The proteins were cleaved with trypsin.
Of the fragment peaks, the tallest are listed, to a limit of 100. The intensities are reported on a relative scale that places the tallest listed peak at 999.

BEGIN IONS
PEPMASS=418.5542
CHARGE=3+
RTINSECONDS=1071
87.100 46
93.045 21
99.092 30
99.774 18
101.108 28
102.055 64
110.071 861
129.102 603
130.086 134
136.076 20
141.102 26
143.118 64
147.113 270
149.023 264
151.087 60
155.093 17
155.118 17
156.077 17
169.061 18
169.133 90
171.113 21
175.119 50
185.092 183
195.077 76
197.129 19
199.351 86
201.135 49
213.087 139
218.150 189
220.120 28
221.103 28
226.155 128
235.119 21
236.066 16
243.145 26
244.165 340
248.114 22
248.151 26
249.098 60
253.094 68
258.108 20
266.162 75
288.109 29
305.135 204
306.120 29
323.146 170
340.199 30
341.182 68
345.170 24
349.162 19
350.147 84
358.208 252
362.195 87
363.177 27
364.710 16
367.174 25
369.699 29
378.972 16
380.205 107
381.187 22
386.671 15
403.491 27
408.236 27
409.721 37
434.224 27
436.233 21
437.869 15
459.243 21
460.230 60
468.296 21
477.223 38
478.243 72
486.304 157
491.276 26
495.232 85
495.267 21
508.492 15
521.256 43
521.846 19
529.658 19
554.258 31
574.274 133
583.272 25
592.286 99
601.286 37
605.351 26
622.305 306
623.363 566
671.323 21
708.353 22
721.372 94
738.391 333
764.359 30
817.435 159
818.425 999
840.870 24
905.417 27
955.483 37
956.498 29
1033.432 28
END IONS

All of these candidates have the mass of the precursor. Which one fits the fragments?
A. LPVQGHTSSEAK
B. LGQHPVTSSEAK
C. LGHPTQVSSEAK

Final answer: B, LGQHPVTSSEAK. The number of matched b and y ions is 5 for A, 11 for B and 5 for C.

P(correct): 99%
Labelled peaks: 147.113 (y1); 218.150 (y2); 434.224 (y4); 521.256 (y5); 622.305 (y6); 721.372 (y7); 818.425 (y8); 955.483 (y9); 478.243 (y9++); 171.113 (b2); 436.233 (b4); 129.102 (y1-H2O); 130.086 (y1-NH3); 143.118 (a2); 408.236 (a4); 323.146 (internal GQH); 363.177 (internal QHP); 601.286 (internal PVTSSE); 101.108 (imm(K)); 102.055 (imm(E)); 110.071 (imm(H))